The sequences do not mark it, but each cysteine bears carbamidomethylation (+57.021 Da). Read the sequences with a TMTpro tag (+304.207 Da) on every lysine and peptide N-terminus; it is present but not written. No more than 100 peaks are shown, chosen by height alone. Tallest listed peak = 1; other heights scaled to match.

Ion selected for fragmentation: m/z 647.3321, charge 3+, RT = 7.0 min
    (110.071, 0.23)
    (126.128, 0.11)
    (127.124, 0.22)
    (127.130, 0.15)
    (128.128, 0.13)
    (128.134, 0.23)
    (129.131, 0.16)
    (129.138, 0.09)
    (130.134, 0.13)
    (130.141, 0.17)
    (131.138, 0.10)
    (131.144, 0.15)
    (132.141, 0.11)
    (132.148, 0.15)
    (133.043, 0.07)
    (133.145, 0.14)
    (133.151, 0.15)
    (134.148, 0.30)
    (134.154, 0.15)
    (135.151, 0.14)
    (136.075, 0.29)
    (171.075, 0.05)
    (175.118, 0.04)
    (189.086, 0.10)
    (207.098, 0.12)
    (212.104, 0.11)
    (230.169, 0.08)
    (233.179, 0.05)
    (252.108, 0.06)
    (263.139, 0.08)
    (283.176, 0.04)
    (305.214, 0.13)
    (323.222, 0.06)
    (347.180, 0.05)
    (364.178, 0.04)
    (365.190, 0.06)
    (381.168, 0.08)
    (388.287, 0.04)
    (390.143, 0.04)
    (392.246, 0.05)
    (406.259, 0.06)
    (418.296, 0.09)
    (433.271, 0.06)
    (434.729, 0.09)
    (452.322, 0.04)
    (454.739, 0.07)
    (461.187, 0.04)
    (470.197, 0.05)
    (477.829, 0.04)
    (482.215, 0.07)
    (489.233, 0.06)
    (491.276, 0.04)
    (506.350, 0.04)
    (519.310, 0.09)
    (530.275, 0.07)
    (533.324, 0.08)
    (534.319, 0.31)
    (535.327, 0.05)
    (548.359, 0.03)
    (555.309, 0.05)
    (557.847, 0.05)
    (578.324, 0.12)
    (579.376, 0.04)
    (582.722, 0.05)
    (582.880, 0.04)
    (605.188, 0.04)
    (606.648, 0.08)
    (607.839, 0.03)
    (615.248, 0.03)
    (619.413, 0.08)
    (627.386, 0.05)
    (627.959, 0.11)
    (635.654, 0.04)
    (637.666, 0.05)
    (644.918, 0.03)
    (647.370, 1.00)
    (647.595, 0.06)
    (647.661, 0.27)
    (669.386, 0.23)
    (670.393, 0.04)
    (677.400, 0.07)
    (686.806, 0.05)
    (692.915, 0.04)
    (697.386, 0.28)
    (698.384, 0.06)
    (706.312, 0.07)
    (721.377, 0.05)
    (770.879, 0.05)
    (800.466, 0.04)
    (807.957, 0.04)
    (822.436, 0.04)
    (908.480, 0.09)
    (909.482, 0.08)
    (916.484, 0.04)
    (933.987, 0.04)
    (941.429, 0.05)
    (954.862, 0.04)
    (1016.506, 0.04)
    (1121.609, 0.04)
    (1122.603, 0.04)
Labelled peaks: 207.10 [y2+ +TS]; 706.31 [y6+]; 406.26 [b1+ +T]; 534.32 [b3+ +AG]; 697.39 [b4+ +Y]; 908.48 [b6+ +PN]; 1121.61 [b8+ +VN]; 189.09 [y2-H2O+]; 669.39 [a4+]; 365.19 [int. NIH]; 110.07 [immonium H]; 136.08 [immonium Y]; 305.21 [tag ion]; 126.13 [tag reporter]; 127.12 [tag reporter]; 127.13 [tag reporter]; 128.13 [tag reporter]; 128.13 [tag reporter]; 129.13 [tag reporter]; 129.14 [tag reporter]; 130.13 [tag reporter]; 130.14 [tag reporter]; 131.14 [tag reporter]; 131.14 [tag reporter]; 132.14 [tag reporter]; 132.15 [tag reporter]; 133.15 [tag reporter]; 133.15 [tag reporter]; 134.15 [tag reporter]; 134.15 [tag reporter]; 135.15 [tag reporter]; 535.33 [b3+ isotope]; 670.39 [a4+ isotope]; 698.38 [b4+ isotope]; 909.48 [b6+ isotope]; 1122.60 [b8+ isotope]
Top hit: TAGYPNVNIHNFTTS
Confidence: 99%
Molecular formula: C80[13C]7H131N21[15N]2O27 | Precursor mass error: -0.8 ppm | Share of listed intensity explained: 52% | Cleavages seen: 7 of 14 | Protein's organism: Homo sapiens | Observed mass: 1938.974 Da

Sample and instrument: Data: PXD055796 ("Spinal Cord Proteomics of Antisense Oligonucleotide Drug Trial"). The sample was sourced from Homo sapiens. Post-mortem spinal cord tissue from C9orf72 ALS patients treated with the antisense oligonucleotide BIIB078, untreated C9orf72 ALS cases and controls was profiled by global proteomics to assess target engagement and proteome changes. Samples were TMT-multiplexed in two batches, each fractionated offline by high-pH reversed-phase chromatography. Digest: trypsin. Fragmentation: HCD; instrument: Orbitrap Astral.